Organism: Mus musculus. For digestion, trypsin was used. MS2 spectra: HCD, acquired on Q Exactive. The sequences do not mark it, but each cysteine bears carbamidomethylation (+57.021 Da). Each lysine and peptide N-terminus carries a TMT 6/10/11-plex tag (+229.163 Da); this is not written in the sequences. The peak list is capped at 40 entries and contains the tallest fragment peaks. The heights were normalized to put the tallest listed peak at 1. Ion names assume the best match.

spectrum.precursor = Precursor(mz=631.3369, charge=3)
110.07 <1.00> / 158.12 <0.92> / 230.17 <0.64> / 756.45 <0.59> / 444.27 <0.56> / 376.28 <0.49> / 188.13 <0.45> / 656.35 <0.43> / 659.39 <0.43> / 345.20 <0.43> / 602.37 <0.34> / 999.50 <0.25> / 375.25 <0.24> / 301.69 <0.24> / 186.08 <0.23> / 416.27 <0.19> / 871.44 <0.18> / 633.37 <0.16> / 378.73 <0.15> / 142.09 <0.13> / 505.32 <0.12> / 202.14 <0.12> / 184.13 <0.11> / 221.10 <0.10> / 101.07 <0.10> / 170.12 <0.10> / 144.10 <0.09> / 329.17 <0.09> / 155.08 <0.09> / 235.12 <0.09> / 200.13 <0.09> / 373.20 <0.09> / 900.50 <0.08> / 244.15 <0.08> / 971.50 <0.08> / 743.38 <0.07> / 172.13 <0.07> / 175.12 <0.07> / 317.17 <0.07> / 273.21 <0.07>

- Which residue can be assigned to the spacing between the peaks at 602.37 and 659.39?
  Gap of 57.02 observed, consistent with residue mass 57.02 for glycine (G).

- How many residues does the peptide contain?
  It contains 13 residues.

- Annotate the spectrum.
  110.07 [imm H] | 230.17 [whole tag] | 756.45 [y5] | 444.27 [b2] | 376.28 [y1] | 656.35 [b4] | 659.39 [y4] | 345.20 [b1] | 602.37 [y3] | 999.50 [b7] | 301.69 [y3 2+] | 416.27 [a2] | 871.44 [b6] | 378.73 [y5 2+] | 505.32 [y2] | 101.07 [imm Q] | 155.08 [PG internal] | 235.12 [HP internal] | 244.15 [y2-H2O 2+] | 971.50 [a7] | 743.38 [b5]

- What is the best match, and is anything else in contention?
  DVPDSQQHPGPEK
How sure: 99%

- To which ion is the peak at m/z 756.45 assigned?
  The annotation at m/z 756.45 is y5, which stands for the last 5 residues (PGPEK), charge 1+.

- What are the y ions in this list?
  y1, y2, y3, y4 and y5.

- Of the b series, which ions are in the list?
  b1, b2, b4, b5, b6 and b7.